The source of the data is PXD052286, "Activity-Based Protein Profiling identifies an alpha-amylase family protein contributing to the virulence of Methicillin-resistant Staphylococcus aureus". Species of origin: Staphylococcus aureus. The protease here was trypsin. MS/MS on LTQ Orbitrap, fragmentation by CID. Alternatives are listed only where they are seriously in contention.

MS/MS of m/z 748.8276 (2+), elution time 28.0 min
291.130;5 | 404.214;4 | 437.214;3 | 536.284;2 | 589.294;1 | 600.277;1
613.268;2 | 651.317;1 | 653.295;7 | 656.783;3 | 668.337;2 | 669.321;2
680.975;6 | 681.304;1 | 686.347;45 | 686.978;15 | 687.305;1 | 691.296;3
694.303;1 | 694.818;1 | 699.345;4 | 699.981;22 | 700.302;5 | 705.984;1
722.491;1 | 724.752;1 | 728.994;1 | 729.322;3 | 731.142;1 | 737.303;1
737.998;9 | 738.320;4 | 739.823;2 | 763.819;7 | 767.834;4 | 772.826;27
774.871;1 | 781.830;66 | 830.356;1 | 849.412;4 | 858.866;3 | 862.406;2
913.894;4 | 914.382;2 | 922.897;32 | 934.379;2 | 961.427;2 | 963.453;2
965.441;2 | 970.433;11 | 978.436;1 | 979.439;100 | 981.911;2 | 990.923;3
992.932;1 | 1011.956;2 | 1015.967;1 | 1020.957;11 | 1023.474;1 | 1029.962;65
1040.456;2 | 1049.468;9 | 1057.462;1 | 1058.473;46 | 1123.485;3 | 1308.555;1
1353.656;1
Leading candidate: TSGQC[Carbamidomethyl]TYYVFDR
Conf.: 0.90
Lower-ranked matches: none
Modified residues: carbamidomethylation on C5 | Precursor error: +0.3 ppm | Share of listed intensity explained: 3% | Bond coverage: 7 of 11 | Measured neutral mass: 1495.641 Da | Residues the ladder does not order: T1-S2, G3-Q4, F10-R12
What each peak is: 437.214 -> y3, 536.284 -> y4, 699.345 -> y5, 862.406 -> y6, 963.453 -> y7, 1123.485 -> y8, 1308.555 -> y10, 739.823 -> precursor-H2O²⁺